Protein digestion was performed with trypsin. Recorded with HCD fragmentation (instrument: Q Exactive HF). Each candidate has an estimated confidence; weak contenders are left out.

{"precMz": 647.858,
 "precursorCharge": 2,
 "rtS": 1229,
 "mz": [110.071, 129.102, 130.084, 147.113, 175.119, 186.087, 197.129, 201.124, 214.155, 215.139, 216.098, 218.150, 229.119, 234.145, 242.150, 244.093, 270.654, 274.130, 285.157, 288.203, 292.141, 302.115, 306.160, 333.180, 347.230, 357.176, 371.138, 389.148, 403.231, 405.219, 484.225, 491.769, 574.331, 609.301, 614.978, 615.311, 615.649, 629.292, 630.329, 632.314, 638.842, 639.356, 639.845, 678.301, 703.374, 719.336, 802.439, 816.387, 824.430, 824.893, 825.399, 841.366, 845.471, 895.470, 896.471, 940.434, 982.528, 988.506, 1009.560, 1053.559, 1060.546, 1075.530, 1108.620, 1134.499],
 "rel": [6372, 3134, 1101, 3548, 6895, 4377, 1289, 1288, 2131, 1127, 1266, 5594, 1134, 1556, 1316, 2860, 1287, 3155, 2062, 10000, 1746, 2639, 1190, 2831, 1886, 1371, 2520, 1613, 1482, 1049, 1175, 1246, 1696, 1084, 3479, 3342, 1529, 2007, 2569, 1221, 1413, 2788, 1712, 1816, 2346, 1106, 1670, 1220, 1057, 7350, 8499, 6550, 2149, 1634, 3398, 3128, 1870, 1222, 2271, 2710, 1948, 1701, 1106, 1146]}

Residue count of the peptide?
Peptide length = 12 residues.

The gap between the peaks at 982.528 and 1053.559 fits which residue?
The gap is 71.031, which matches alanine (A), residue mass 71.037.

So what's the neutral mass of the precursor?
1293.701 Da. Working: subtract the proton mass 1.00728 from the m/z, then multiply by 2.

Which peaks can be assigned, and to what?
mz,ion
110.07,imm(H)
129.10,y_1-H2O
130.08,y_1-NH3
147.11,y_1
201.12,y_2-NH3
214.16,a_2
218.15,y_2
242.15,b_2
333.18,y_3
491.77,y_9++
632.31,b_6-NH3
719.34,b_7-NH3
845.47,y_8
982.53,y_9
1053.56,y_10
1060.55,b_10-NH3

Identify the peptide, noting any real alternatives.
QLAHAQSILDAK [99%]

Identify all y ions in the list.
y1, y2, y3, y8, y9 and y10.